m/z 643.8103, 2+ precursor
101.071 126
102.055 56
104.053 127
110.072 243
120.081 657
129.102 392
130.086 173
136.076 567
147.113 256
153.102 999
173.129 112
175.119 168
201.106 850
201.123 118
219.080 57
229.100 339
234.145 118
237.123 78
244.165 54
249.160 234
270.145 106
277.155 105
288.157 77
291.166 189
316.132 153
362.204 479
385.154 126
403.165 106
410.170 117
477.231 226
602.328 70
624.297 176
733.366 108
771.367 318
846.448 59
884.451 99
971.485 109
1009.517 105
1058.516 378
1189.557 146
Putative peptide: PMSSIFFDAGSK - 99%
Molecular formula: C58H87N13O18S | Precursor mass error: +3.7 ppm | Bond coverage: 11 of 11 | Source protein: Endothelial PAS domain-containing protein 1 (EPAS1, Q99814) | Location: 603-614 | Species: Homo sapiens | Order taken from the database: none
Annotated peaks:
a2	201.106
Imm-F	120.081
y4	362.204
y1-H2O	129.102
y10	1058.516
b2	229.100
y7	771.367
y1	147.113
y5	477.231
y3	291.166
y6	624.297
y1-NH3	130.086
b3	316.132
y11	1189.557
Imm-M	104.053
b4-H2O	385.154
internal SI	201.123
y2	234.145
internal FFD	410.170
internal SI-CO	173.129
y9	971.485
b4	403.165
internal SSI-H2O	270.145
y8	884.451
internal SSI	288.157
internal MS	219.080

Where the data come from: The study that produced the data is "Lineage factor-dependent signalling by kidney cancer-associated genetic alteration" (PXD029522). The sample was sourced from Homo sapiens. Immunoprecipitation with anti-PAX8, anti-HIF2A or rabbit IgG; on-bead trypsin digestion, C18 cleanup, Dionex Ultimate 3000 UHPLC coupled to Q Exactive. Experimental condition: material: cells; health: clear cell renal cell carcinoma; treatment: anti-HIF2A pull-down. Digestion was done with trypsin. The instrument in this experiment was Q Exactive; ions were fragmented by HCD.